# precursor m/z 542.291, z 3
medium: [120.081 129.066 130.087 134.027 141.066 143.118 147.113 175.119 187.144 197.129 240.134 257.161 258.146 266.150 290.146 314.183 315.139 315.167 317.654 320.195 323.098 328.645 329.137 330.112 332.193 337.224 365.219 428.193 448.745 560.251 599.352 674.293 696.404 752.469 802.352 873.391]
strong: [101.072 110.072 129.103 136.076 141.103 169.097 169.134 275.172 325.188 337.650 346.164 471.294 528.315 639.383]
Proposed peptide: C[+57.0215]K[+58.0055]VNNQALPAPVQK (leaning)
Measured neutral mass: 1623.851 Da
Assigned peaks: 101.07 Imm-Q, 129.10 y1-18, 130.09 y1-17, 147.11 y1, 257.16 y2-18, 258.15 y2-17, 266.15 int(PAP), 275.17 y2, 320.20 y6^2, 325.19 int(PVQ), 328.65 b5-18^2, 329.14 b5-17^2, 330.11 b2-17, 337.65 b5^2, 365.22 int(PAPV), 428.19 b3-18, 471.29 y4, 560.25 b4, 639.38 y6, 674.29 b5, 752.47 y7, 802.35 b6, 873.39 b7

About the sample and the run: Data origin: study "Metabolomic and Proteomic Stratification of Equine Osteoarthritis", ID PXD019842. Sampled organism(s): Equus caballus. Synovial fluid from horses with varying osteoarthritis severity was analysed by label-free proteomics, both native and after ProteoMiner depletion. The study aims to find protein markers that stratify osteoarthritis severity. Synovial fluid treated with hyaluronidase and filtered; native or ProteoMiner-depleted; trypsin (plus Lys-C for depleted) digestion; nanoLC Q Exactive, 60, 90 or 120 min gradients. Sample conditions: material: synovial fluid; extract: native (no depletion). Digestion of the proteins employed trypsin. Acquisition instrument: Q Exactive.